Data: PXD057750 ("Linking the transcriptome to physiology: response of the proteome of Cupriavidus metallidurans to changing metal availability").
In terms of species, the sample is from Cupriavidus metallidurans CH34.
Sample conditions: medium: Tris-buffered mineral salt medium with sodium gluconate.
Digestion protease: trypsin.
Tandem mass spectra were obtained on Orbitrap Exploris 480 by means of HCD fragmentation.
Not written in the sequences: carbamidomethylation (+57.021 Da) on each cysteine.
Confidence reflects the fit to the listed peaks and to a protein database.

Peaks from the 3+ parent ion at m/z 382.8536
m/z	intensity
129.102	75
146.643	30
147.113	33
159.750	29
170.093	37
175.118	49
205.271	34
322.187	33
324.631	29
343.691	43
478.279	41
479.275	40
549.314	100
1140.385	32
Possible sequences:
1. NMQSHAGVFR 0.99
PTMs: none
Elemental formula: C48H75N17O14S
Calculated monoisotopic mass: 1145.5400 Da
Mass error: -0.9 ppm
Share of listed intensity explained: 44%
Protein: Succinate dehydrogenase flavoprotein subunit (sdhA, Q1LKG5)
Taxon: Cupriavidus metallidurans
Order not fixed by the main ion series: N1-S4, G7-V8
Peak assignments: y1 (175.118), y2 (322.187), y6^2 (343.691), y4 (478.279), y5 (549.314)